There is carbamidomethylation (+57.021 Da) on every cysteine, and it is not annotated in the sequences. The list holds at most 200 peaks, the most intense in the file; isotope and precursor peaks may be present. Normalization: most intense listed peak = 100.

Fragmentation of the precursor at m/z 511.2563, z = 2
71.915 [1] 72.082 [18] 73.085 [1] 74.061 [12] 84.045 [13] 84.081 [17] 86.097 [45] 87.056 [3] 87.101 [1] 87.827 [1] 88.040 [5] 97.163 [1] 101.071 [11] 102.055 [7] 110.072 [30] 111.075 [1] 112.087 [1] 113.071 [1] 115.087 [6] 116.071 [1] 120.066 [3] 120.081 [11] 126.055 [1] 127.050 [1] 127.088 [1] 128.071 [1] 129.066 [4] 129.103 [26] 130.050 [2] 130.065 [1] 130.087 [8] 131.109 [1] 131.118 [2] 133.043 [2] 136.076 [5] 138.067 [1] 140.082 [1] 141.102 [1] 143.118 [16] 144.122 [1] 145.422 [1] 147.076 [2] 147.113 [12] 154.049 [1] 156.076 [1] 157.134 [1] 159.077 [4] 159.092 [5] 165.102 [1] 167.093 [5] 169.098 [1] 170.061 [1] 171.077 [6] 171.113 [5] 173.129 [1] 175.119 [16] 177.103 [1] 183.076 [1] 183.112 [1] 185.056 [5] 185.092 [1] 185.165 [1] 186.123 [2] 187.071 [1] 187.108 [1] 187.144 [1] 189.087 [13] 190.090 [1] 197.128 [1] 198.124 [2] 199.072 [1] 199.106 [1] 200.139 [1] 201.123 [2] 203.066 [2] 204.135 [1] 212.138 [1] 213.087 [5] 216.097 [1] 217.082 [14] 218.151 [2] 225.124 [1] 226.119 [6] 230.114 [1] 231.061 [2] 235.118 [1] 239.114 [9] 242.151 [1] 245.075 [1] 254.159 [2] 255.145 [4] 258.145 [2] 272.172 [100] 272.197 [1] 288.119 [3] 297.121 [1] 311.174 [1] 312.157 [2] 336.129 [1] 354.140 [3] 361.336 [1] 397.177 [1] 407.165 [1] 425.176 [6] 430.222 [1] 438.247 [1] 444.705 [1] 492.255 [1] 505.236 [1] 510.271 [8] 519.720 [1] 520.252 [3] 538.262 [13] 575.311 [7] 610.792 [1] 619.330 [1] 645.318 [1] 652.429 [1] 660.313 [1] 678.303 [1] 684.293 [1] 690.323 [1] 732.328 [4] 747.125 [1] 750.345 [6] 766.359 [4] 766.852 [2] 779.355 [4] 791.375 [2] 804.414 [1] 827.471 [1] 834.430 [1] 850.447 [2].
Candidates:
  HTDAIPDPR - 99%
Mass error: -0.8 ppm; Explained intensity: 52%; Bonds covered: 6 of 8; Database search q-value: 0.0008; From protein: Sarcoplasmic/endoplasmic reticulum calcium ATPase 3 (Atp2a3, Q64518); Position in protein: 190-198
Peak labels: T immonium = 74.061, L/I immonium = 86.097, L/I immonium isotope = 87.101, D immonium = 88.040, H immonium = 110.072, H immonium isotope = 111.075, R-NH3 immonium = 112.087, internal-DA-CO = 159.077, y1 = 175.119, internal-PD-CO = 185.092, internal-DA = 187.071, internal-TD-CO = 189.087, internal-TD-CO isotope = 190.090, internal-TD-H2O = 199.072, internal-PD = 213.087, internal-TD = 217.082, b2 = 239.114, y2-H2O = 254.159, y2-NH3 = 255.145, y2 = 272.172, internal-TDA = 288.119, b3-H2O = 336.129, b3 = 354.140, b4-H2O = 407.165, b4 = 425.176, a5 = 510.271, b5-H2O = 520.252, b5 = 538.262, b7-H2O = 732.328, b7 = 750.345

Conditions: The sample analysed here came from Mus musculus. Recorded for this sample: strain: NOD; material: pancreatic islets. Protein digestion was performed with trypsin. Instrument = timsTOF. Fragment m/z values are singly charged equivalents where a charge could be assigned, and as recorded otherwise.